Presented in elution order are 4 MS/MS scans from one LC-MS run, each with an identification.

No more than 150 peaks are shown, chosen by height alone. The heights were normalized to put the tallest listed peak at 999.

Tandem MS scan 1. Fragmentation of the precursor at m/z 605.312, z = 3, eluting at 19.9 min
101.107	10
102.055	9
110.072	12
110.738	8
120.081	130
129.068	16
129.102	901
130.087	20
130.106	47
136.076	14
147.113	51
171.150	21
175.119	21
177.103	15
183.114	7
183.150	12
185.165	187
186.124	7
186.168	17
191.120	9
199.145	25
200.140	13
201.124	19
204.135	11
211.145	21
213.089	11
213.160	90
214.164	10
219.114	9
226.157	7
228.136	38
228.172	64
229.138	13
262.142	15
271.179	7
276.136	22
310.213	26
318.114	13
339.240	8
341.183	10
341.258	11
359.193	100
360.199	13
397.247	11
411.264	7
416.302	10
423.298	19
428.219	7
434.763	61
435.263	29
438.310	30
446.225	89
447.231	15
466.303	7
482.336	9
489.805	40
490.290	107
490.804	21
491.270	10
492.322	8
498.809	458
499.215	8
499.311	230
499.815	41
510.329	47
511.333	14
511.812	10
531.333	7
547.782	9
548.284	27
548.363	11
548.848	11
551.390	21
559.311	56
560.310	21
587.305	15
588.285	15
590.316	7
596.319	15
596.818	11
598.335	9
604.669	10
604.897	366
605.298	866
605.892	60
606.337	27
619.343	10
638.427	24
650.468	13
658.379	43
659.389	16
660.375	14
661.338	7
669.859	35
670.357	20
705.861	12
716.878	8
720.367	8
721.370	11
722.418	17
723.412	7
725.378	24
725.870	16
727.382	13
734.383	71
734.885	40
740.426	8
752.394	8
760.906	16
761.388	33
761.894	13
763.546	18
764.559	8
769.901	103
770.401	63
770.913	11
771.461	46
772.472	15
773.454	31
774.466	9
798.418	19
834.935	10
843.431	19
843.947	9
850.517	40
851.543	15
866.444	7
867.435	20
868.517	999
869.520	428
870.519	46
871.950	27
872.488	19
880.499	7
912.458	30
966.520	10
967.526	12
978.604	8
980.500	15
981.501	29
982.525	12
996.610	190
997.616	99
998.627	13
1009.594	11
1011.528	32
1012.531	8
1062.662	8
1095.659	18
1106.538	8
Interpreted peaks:
y1	147.11
y3	416.30
y4	531.33
y5	660.38
y6	773.45
y8	1009.59
y10^2	619.34
y11^2	669.86
y12^2	734.38
y13^2	769.90
y14^2	843.43
y15^2	871.95
b2	129.07
b3	276.14
y1-H2O	129.10
y1-NH3	130.09
y3-NH3^2	200.14
y11-NH3^2	661.34
y12-H2O^2	725.38
y12-NH3^2	725.87
y13-H2O^2	760.91
y13-NH3^2	761.39
y14-NH3^2	834.94
immonium K	101.11
immonium E	102.06
immonium H	110.07
immonium F	120.08
y1-H2O+i	130.11
y11^2+i	670.36
y12^2+i	734.89
y13-NH3^2+i	761.89
y13^2+i	770.40
Leading candidate: AGFAETNNHVLEDRLK
Match probability: 90%
Competing matches: none found
Mods: none | Monoisotopic mass: 1812.9119 Da | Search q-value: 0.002 | Peptide ends: one end was not made by the enzyme

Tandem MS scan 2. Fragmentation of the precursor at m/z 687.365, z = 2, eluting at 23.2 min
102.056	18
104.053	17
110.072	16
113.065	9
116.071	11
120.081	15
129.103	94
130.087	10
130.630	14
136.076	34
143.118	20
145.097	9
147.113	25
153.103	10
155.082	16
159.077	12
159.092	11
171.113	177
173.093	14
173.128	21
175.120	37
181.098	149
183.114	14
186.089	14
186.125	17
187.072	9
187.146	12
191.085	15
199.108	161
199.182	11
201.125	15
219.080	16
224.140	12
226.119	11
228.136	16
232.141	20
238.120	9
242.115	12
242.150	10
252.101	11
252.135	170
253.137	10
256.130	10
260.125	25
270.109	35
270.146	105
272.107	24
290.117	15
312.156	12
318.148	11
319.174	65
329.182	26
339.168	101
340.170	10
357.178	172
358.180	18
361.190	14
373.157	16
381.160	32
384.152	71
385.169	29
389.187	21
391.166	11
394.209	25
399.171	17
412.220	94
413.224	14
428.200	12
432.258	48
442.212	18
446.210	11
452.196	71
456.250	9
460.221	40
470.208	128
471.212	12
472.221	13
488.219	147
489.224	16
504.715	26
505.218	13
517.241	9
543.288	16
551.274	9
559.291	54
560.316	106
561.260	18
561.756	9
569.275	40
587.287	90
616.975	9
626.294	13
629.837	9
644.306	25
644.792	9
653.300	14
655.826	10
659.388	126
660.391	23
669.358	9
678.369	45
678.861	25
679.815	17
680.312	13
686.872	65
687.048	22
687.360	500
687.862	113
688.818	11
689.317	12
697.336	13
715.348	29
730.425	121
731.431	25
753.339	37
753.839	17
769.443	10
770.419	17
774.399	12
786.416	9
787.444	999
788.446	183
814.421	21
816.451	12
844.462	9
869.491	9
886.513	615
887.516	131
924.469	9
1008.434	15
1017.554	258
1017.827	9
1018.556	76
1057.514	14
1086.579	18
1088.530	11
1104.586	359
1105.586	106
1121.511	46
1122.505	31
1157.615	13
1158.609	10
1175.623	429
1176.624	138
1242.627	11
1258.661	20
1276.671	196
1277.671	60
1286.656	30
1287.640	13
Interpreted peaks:
y1	175.12
y2	232.14
y3	319.17
y4	432.26
y5	560.32
y6	659.39
y7	730.43
y8	787.44
y9	886.51
y10	1017.55
y11	1104.59
y12	1175.62
y13	1276.67
b2	199.11
b3	270.15
b4	357.18
b5	488.22
b6	587.29
b7	644.31
b8	715.35
b9	814.42
y5-NH3	543.29
y8-NH3	770.42
y9-NH3	869.49
y11-H2O	1086.58
y12-H2O	1157.62
y13-H2O	1258.66
y13-H2O^2	629.84
b2-H2O	181.10
b3-H2O	252.14
b4-H2O	339.17
b5-H2O	470.21
b6-H2O	569.28
b7-H2O	626.29
b8-H2O	697.34
b10-H2O	924.47
a2	171.11
a3	242.15
a4	329.18
a5	460.22
a6	559.29
a9	786.42
int TA-CO	145.10
int TA-H2O	155.08
int AS	159.08
int TA	173.09
int IS-CO	173.13
int IS-H2O	183.11
int SM-CO	191.09
int IS	201.13
int SM	219.08
int VQ	228.14
int TAS-H2O	242.12
int TAS	260.13
int ASM-H2O	272.11
int ASM	290.12
int SMV	318.15
int ASMV	389.19
int TASM	391.17
immonium M	104.05
b3-H2O+i	253.14
b4-H2O+i	340.17
b4+i	358.18
b5-H2O+i	471.21
b5+i	489.22
y6+i	660.39
y7+i	731.43
y8+i	788.45
y9+i	887.52
y10+i	1018.56
y11+i	1105.59
y12-H2O+i	1158.61
y12+i	1176.62
y13+i	1277.67
Leading candidate: PTASMVGAVQISGR
Match probability: 99%
Competing matches: none found
Mods: none | Monoisotopic mass: 1372.7133 Da | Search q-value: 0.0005 | Peptide ends: one end was not made by the enzyme

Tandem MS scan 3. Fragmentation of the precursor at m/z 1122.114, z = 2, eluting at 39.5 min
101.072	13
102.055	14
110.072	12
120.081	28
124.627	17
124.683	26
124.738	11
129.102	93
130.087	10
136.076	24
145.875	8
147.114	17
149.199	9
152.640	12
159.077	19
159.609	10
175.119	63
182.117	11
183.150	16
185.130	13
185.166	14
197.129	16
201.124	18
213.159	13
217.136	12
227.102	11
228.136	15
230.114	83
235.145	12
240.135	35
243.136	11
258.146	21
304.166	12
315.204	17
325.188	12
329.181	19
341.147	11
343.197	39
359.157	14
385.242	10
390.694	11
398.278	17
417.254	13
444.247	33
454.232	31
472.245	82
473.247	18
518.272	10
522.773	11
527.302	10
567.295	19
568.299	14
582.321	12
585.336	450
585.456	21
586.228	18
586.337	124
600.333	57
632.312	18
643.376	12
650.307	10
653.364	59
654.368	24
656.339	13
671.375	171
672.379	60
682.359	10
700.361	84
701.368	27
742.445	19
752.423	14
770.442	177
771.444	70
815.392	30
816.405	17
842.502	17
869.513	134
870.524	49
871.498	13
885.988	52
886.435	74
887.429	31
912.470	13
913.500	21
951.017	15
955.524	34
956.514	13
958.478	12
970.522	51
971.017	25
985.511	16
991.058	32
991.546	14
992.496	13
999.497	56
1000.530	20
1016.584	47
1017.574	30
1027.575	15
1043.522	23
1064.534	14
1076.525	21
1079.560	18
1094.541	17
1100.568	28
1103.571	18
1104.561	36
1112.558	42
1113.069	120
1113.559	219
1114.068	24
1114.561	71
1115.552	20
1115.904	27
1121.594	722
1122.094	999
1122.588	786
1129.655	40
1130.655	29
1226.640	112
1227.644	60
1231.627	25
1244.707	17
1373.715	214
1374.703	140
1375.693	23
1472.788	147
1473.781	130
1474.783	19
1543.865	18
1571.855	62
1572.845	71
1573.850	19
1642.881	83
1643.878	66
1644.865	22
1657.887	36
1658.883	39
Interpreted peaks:
y1	175.12
y2	304.17
y3	417.25
y5	585.34
y6	700.36
y7	815.39
y8	886.44
y9	999.50
y10	1113.56
y11	1226.64
y12	1373.72
y13	1472.79
y14	1571.86
y15	1642.88
y16^2	885.99
b2	159.08
b3	230.11
b4	343.20
b5	472.25
b6	600.33
b7	671.38
b8	770.44
b9	869.51
b10	1016.58
b11	1129.66
b16	1657.89
b18^2	913.50
y6-H2O	682.36
b4-H2O	325.19
b5-H2O	454.23
b6-H2O	582.32
b7-H2O	653.36
b8-H2O	752.42
a4	315.20
a5	444.25
a7	643.38
a8	742.45
int AL	185.13
int IN	228.14
int EK-H2O	240.14
int LE	243.14
int EK	258.15
int EKA	329.18
int KAVV	398.28
immonium E	102.06
immonium F	120.08
b5+i	473.25
y5+i	586.34
b7-H2O+i	654.37
b7+i	672.38
y6+i	701.37
b8+i	771.44
b9+i	870.52
y10+i	1114.56
b11+i	1130.66
y11+i	1227.64
y13+i	1473.78
y13+2i	1474.78
y15+i	1643.88
b16+i	1658.88
Leading candidate: TGALEKAVVFINLADDPAIER with an M+1 precursor
Match probability: 99%
Competing matches: none found
Mods: none | Monoisotopic mass: 2241.2005 Da | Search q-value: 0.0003

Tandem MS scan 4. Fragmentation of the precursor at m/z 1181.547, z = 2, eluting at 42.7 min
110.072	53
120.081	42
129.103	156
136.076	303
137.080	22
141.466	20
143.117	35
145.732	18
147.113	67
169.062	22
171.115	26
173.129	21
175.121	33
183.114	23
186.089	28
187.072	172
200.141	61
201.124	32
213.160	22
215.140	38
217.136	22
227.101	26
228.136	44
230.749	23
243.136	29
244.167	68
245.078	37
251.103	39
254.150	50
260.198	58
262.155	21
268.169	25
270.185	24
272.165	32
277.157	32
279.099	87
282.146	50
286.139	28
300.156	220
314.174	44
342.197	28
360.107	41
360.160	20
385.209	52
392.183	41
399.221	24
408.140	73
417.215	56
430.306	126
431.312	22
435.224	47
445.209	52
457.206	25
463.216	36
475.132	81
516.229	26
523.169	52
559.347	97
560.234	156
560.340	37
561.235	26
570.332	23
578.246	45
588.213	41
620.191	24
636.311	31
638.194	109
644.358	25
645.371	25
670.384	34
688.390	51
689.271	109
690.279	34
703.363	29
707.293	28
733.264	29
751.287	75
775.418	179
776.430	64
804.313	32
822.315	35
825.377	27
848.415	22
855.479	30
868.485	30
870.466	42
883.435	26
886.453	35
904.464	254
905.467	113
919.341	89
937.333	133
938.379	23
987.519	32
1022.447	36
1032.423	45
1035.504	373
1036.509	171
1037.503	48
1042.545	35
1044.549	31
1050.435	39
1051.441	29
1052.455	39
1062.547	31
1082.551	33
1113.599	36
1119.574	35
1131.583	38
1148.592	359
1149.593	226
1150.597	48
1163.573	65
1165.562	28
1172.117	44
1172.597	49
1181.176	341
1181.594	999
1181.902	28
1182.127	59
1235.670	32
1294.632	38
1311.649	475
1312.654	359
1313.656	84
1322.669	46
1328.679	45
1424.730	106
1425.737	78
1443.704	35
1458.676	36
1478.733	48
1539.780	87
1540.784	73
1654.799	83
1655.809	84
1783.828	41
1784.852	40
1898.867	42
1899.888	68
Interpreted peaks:
y1	147.11
y2	260.20
y4	430.31
y5	559.35
y6	688.39
y7	775.42
y8	904.46
y9	1035.50
y10	1148.59
y11	1311.65
y12	1424.73
y13	1539.78
y14	1654.80
y15	1783.83
y16	1898.87
b2	187.07
b3	300.16
b4	463.22
b5	578.25
b6	707.29
b7	822.32
b8	937.33
b9	1050.44
y1-H2O	129.10
y6-H2O	670.38
y8-H2O	886.45
y10-NH3	1131.58
y11-NH3	1294.63
y17-H2O^2	1022.45
b2-H2O	169.06
b3-H2O	282.15
b4-H2O	445.21
b5-H2O	560.23
b6-H2O	689.27
b7-H2O	804.31
b8-H2O	919.34
b9-H2O	1032.42
a3	272.17
a4	435.22
int GI-CO	143.12
int GI	171.12
int DE	245.08
int YD-CO	251.10
int IY	277.16
int YD	279.10
int DED	360.11
int IYD	392.18
int YDE	408.14
int DEDD	475.13
int YDED	523.17
immonium Y	136.08
immonium Y+i	137.08
y4+i	431.31
b5-H2O+i	561.24
b6-H2O+i	690.28
y8+i	905.47
y9+i	1036.51
y9+2i	1037.50
b9+i	1051.44
y10+i	1149.59
y10+2i	1150.60
y11+i	1312.65
y11+2i	1313.66
y12+i	1425.74
y13+i	1540.78
y14+i	1655.81
Leading candidate: EGIYDEDDIYLMESEEGLLK with an M+1 precursor
Match probability: 99%
Competing matches: none found
Mods: none | Monoisotopic mass: 2360.0617 Da | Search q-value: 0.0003

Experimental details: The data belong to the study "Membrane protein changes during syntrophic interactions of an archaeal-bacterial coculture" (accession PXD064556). Species in the dataset: Nitratidesulfovibrio vulgaris str. Hildenborough and Methanococcus maripaludis S2. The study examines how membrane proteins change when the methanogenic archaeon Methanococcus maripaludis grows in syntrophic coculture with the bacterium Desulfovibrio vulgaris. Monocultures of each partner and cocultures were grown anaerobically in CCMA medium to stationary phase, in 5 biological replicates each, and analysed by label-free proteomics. Conditions of this sample: treatment: monoculture; material: whole cells; medium: CCMA medium, anaerobic, 37 °C; time: stationary phase. Digestion enzyme: trypsin. The measurements used Orbitrap Exploris 480 as the mass spectrometer and HCD for fragmentation.